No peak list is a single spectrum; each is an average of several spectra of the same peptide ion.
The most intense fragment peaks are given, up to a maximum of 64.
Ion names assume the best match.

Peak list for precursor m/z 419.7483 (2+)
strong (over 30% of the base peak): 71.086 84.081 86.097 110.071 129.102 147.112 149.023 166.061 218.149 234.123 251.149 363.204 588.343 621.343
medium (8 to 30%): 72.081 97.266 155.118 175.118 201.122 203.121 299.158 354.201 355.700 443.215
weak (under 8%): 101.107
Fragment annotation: 72.081 [V immonium], 84.081 [K-NH3 immonium], 86.097 [L/I immonium], 101.107 [K immonium], 110.071 [H immonium], 129.102 [y1-H2O], 147.112 [y1], 201.122 [y2-NH3], 218.149 [y2], 251.149 [b2], 354.201 [y6-H2O²⁺], 363.204 [y6²⁺], 588.343 [y5], 621.343 [b5]
Sequence: LHVRDAK
ID confidence: 0.99
Mods: none; Elemental formula: C36H63N13O10; Cleavages seen: 4 of 6; Organism: Escherichia coli; Order not shown by the fragments: V3-D5

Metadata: The sample originates from Escherichia coli. Fragmented using HCD.